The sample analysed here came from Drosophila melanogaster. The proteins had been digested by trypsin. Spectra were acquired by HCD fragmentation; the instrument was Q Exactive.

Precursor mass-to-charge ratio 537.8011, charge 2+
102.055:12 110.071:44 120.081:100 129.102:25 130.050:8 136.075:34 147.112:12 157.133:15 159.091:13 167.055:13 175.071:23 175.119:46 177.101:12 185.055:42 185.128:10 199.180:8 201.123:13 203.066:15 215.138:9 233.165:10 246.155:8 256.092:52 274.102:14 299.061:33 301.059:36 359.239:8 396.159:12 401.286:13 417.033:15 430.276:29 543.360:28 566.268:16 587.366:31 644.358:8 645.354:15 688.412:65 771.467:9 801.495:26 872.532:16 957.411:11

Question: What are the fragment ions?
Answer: 175.119: y1+ +R, 401.286: y3+ +LL, 587.366: y4+ +W, 688.412: y5+ +T, 801.495: y6+ +L, 872.532: y7+ +A, 203.066: b2+ +DS, 274.102: b3+ +A, 185.055: b2-H2O+, 256.092: b3-H2O+, 175.071: a2+, 159.091: W immonium

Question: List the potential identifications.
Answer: DSALTWLLR (secure, 99%)

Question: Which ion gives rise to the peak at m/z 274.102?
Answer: The peak at m/z 274.102 is assigned to b3+, which represents the first 3 residues (DSA), charge 1+.

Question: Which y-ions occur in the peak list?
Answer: y1, y3, y4, y5, y6 and y7.

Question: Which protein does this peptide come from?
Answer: Kinesin-like protein unc-104 (unc-104, A1ZAJ2), residues 305 to 313.